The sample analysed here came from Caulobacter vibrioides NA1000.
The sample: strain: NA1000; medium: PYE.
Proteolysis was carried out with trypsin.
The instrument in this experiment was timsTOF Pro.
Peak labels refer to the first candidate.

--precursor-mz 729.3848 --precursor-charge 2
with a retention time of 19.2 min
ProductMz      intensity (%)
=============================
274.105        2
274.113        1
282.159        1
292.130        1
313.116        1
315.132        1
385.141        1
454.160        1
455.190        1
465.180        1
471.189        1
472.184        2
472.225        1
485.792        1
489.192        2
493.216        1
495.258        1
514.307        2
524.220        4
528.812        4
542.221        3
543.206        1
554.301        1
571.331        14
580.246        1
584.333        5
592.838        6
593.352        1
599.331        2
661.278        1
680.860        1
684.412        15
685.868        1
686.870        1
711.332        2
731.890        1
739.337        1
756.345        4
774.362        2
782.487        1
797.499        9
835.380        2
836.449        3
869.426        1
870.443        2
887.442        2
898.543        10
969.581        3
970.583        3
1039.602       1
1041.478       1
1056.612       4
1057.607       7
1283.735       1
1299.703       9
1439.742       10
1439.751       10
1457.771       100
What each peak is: 274.11 = b3; 489.19 = b5; 514.31 = y4; 528.81 = y10(2+); 542.22 = b6-H2O; 543.21 = b6-NH3; 554.30 = y5-NH3; 571.33 = y5; 584.33 = y11-NH3(2+); 592.84 = y11(2+); 661.28 = b7; 684.41 = y6; 685.87 = y13(2+); 756.35 = b8-H2O; 774.36 = b8; 797.50 = y7; 869.43 = b9-H2O; 887.44 = b9; 898.54 = y8; 969.58 = y9; 970.58 = y9 iso1; 1041.48 = b11-NH3; 1056.61 = y10; 1299.70 = y12; 1457.77 = precursor
First choice: SADQSATLIGNKPR (99%)
PTMs: none | Elemental formula: C60H104N20O22 | Mass error: -5.7 ppm | Share of listed intensity explained: 75% | Bonds covered: 10 of 13 | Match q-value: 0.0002 | From protein: TonB-dependent receptor (CCNA_03248, A0A0H3CB68) | Species: Caulobacter vibrioides | Measured neutral mass: 1456.755 Da | Termini: one end was not made by the enzyme